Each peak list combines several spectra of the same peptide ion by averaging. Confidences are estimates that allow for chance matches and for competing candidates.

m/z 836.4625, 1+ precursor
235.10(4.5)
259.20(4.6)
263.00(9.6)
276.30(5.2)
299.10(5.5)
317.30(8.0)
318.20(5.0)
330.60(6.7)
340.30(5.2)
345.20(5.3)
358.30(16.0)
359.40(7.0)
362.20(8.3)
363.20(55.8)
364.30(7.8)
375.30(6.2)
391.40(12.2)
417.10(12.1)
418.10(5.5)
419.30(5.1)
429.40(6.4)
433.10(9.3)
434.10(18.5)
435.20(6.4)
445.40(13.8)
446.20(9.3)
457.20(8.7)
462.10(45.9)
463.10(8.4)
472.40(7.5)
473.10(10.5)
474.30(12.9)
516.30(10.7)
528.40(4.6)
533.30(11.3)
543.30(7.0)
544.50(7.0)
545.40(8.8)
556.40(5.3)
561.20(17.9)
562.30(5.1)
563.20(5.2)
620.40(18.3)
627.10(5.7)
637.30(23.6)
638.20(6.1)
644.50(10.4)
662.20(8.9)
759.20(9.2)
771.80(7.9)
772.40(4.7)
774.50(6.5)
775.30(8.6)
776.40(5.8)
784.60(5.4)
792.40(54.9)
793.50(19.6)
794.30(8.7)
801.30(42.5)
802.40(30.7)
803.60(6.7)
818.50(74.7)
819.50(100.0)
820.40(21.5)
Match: AQYVVTR, almost certain, 99%
Modifications: none; Formula: C37H61N11O11; Calculated mass: 835.4552 Da; Share of listed intensity explained: 32%; Source protein: RNA polymerase sigma factor RpoD (rpoD, P00579); Protein positions: 226-232; Stretches of unproven order: A1-Q2
Ions assigned: 363.20 [b3], 364.30 [b3 M+1], 434.10 [a4], 462.10 [b4], 463.10 [b4 M+1], 474.30 [y4], 533.30 [a5], 561.20 [b5], 562.30 [b5 M+1], 637.30 [y5], 638.20 [y5 M+1], 662.20 [b6], 818.50 [prec-H2O]

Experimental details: Derived from Escherichia coli. The spectra were recorded with CID fragmentation. The fragment scans are low resolution (about ±0.5 m/z).